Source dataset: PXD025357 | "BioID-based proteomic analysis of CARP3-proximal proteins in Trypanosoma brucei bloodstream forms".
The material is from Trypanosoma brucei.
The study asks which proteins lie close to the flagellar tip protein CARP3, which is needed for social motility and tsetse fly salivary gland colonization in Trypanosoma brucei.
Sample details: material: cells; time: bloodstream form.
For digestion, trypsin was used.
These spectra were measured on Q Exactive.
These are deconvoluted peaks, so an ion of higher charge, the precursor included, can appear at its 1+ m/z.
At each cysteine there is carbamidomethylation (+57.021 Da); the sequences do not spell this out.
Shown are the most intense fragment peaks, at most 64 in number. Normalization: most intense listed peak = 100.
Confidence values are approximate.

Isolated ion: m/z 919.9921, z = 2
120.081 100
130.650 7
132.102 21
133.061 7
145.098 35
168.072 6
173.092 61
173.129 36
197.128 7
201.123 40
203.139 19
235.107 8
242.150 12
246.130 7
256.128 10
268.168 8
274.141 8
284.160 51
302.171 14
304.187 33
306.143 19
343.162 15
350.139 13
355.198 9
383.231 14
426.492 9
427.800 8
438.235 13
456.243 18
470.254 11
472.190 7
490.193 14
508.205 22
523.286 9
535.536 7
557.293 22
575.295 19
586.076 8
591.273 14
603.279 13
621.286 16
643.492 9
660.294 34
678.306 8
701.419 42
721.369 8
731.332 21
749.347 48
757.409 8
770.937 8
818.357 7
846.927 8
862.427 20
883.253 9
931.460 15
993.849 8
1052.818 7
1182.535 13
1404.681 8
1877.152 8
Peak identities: y1 +L (132.102) | y2 +A (203.139) | y3 +T (304.187) | b3 +SAF (306.143) | b5 +SD (508.205) | b6 +L (621.286) | b7 +G (678.306) | b8 +A (749.347) | b9 +L (862.427) | b5-H2O (490.193) | b6-H2O (603.279) | b7-H2O (660.294) | b8-H2O (731.332) | b10-H2O (931.460) | LGA internal (242.150) | SSV-H2O internal (256.128) | SSV internal (274.141) | SLT-H2O internal (284.160) | SLT internal (302.171) | immonium F (120.081)
Match: SAFSDLGALSLSSVSLTAL (99%)
Mods: none
Calculated mass: 1837.9673 Da
Organism: Trypanosoma brucei
Measured neutral mass: 1837.970 Da
Termini: one end was not made by the enzyme